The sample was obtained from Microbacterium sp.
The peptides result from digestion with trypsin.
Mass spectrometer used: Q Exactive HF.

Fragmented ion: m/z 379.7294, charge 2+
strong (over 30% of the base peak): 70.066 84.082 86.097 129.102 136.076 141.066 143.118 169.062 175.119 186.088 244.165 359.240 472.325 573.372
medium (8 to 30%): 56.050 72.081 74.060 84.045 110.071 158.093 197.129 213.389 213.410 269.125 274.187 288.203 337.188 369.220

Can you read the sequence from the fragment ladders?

Precursor m/z 379.7294, charge 2+, neutral mass 757.444 Da.

Series: y; read from: C-terminus; start: water plus a proton (19.018):
y1 175.119: +156.101 = R
y2 288.203: +113.084 = L/I
y3 359.240: +71.037 = A
y4 472.325: +113.085 = L/I
y5 573.372: +101.047 = T
The whole peptide (MH+) lies 185.08 above the last y ion, matching a gap that could be A + N, or G + Q

Putting the steps together: (185.08 Da)TLALR. This is not a full sequence. Any L could be I.

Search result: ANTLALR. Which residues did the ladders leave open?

185.08 = AN (calculated 185.080)
Peptide mass: 757.445 Da (calculated).

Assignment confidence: confident
What each peak is: 74.060 [imm. T] | 86.097 [imm. L/I] | 158.093 [a2] | 169.062 [b2-NH3] | 175.119 [y1] | 186.088 [b2] | 269.125 [b3-H2O] | 288.203 [y2] | 359.240 [y3] | 472.325 [y4] | 573.372 [y5]